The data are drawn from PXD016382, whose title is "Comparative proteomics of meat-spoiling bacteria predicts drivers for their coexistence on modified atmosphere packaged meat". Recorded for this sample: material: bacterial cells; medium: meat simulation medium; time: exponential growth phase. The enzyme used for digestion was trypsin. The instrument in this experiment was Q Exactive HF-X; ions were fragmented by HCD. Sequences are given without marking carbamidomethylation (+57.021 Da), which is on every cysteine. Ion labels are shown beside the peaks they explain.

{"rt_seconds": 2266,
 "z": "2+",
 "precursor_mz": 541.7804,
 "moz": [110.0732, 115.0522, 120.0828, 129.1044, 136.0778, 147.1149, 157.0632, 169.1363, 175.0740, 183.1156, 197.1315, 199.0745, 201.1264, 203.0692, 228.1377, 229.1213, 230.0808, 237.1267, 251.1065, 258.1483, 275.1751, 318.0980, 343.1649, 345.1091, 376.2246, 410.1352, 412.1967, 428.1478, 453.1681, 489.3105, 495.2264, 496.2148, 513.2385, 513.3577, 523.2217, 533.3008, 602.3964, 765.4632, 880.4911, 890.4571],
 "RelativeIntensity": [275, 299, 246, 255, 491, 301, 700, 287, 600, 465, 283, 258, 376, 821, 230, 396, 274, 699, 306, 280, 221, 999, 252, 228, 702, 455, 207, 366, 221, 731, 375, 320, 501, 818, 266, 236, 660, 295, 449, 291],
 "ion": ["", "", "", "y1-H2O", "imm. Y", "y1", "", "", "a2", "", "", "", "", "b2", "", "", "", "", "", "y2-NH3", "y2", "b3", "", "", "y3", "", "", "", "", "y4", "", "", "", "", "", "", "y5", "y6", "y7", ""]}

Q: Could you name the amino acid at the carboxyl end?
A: K, that is, lysine.

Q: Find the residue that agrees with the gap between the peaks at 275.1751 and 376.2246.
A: A gap of 101.0495 fits threonine (T), residue mass 101.0477.

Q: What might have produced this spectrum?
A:
#1 SDDYILTQK 99%